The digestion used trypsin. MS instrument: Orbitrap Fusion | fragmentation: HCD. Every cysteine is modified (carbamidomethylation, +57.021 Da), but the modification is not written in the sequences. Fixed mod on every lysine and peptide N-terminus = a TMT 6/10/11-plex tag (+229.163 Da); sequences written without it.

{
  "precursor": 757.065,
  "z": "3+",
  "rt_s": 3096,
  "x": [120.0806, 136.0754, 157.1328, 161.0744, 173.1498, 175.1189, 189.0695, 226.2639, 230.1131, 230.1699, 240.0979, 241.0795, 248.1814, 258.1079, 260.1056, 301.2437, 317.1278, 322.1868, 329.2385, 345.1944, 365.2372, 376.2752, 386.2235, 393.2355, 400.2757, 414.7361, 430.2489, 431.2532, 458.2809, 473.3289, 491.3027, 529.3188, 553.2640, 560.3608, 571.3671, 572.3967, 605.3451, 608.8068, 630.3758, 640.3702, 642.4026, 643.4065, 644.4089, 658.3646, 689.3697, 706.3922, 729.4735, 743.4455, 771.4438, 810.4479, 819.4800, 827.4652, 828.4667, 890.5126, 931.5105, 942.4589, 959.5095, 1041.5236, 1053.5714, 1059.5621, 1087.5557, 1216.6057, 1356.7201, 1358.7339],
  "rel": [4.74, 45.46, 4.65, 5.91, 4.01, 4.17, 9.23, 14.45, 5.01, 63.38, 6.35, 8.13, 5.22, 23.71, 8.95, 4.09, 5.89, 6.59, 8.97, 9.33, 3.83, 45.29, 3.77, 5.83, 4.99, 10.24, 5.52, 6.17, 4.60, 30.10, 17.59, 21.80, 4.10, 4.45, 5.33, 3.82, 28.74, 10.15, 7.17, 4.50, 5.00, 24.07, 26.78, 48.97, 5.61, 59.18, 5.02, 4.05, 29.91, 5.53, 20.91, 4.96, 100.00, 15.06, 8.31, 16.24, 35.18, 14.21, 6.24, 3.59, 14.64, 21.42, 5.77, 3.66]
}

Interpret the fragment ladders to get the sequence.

The precursor, m/z 757.065 with charge state 3+, has neutral mass 2268.173 Da.

y ions read from the C-terminal end; the starting point is water plus a proton (19.018):
y1 376.2752: +357.2574 = K(+229.16)
y2 491.3027: +115.0275 = D
y3 605.3451: +114.0424 = N
y4 706.3922: +101.0471 = T
y5 819.4800: +113.0878 = L/I
y6 890.5126: +71.0326 = A
y7 1053.5714: +163.0588 = Y
End of the y ladder to MH+: 1215.61 = residues not identified by this step

b-ion ladder, read starting at the N-terminus, from a single proton (1.007):
b1 329.2385: +328.2312 = V with the terminal +229.16
b2 400.2757: +71.0372 = A
b3 529.3188: +129.0431 = E
b4 658.3646: +129.0458 = E
b5 771.4438: +113.0792 = L/I
b6 828.4667: +57.0229 = G
b7 959.5095: +131.0428 = M
b8 1087.5557: +128.0462 = Q
b9 1216.6057: +129.0500 = E

Assigned peptide VAEELGMQEYAITNDK, theoretical mass 2268.171 Da. The mass differences alone cannot distinguish L from I.

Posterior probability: 0.99
What each peak is: 136.0754 Y immonium; 161.0744 internal-GM-CO; 189.0695 internal-GM; 230.1131 internal-QE-CO; 230.1699 intact tag; 240.0979 internal-QE-H2O; 258.1079 internal-QE; 260.1056 internal-MQ; 301.2437 a1; 317.1278 internal-GMQ; 329.2385 b1; 376.2752 y1; 400.2757 b2; 491.3027 y2; 529.3188 b3; 605.3451 y3; 658.3646 b4; 689.3697 y4-NH3; 706.3922 y4; 743.4455 a5; 771.4438 b5; 810.4479 b6-H2O; 819.4800 y5; 828.4667 b6; 890.5126 y6; 931.5105 a7; 959.5095 b7; 1053.5714 y7; 1087.5557 b8; 1216.6057 b9